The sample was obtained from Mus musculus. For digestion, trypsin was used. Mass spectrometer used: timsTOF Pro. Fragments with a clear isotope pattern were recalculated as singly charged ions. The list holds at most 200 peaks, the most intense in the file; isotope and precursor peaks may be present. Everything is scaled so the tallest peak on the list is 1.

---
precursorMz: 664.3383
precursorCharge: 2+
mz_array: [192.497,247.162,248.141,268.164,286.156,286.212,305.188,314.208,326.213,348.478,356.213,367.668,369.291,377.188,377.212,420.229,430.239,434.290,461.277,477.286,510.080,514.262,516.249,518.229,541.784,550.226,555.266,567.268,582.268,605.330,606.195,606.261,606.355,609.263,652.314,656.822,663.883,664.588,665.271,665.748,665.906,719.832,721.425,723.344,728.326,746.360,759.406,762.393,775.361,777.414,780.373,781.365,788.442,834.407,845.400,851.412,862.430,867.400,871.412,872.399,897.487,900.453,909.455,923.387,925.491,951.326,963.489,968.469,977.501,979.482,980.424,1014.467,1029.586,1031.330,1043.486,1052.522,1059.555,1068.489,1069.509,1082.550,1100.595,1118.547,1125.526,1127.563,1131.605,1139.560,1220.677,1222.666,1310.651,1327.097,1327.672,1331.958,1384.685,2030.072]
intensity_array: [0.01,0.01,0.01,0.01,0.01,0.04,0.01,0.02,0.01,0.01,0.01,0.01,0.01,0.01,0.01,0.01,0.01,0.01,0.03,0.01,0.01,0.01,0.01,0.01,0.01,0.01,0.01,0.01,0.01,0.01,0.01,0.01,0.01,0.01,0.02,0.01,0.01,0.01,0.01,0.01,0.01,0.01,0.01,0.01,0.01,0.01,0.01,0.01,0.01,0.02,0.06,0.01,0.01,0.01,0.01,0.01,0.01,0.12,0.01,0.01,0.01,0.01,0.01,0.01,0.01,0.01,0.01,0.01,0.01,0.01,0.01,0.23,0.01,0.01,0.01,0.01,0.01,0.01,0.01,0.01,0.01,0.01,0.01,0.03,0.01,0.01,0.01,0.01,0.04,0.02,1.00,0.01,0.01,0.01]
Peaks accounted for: 420.23 -> y4, 652.31 -> y6 +TM, 723.34 -> y7 +A, 780.37 -> y8 +G, 867.40 -> y9 +S, 1014.47 -> y10 +F, 1127.56 -> y11 +L, 314.21 -> b2 +K[+72.0211]L, 461.28 -> b3 +F, 605.33 -> b5 +SG, 777.41 -> b7 +AT, 979.48 -> b9 +MA, 555.27 -> y11-H2O(2+), 759.41 -> b7-H2O, 286.21 -> a2, 1327.67 -> parent
Sequences that fit:
* K[+72.0211]LFSGATMASSR | 90%
Calculated mass: 1326.6602 Da
Precursor mass error: +1.4 ppm
Protein's organism: Mus musculus
Stretches of unproven order: S10-R12